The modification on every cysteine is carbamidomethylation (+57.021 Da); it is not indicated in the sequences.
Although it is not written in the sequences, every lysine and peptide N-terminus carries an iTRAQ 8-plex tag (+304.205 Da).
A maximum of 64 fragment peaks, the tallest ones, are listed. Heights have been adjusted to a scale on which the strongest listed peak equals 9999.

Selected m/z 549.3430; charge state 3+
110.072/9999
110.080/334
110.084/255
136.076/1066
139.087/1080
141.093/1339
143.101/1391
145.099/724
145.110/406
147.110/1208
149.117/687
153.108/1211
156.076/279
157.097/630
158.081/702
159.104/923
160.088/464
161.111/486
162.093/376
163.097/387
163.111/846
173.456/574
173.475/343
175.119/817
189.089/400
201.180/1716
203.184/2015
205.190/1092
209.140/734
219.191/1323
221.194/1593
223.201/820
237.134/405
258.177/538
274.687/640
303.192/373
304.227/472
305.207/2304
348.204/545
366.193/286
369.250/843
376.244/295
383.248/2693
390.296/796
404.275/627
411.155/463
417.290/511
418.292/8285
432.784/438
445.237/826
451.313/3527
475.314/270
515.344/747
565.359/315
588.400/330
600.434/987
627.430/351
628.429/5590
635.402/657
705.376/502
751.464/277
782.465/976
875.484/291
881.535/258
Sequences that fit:
1. IPLHVFSPK (0.99)
Chemical formula: C65[13C]14H128N18[15N]2O17 | Precursor mass error: -6.4 ppm | Protein's organism: Sus scrofa | Order taken from the database: none
Labelled peaks:
- 110.072: immonium H
- 209.140: internal-HV-CO
- 237.134: internal-HV
- 274.687: y2++
- 383.248: b4++
- 390.296: a1+
- 418.292: b1+
- 432.784: b5++
- 451.313: y1+
- 515.344: b2+
- 600.434: a3+
- 628.429: b3+
- 635.402: y3+
- 782.465: y4+
- 881.535: y5+

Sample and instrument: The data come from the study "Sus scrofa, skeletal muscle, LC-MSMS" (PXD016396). Taxon: Sus scrofa domesticus. Recorded for this sample: run type: fraction series; strain: Duroc x Landrace x Large White crossbred; material: longissimus dorsi skeletal muscle; multiplexed diets: control (1.31% lysine), lysine deficiency (0.83% lysine), lysine rescue, pooled reference; fraction: 12. Protease: trypsin. Data were collected with HCD fragmentation on Orbitrap Fusion.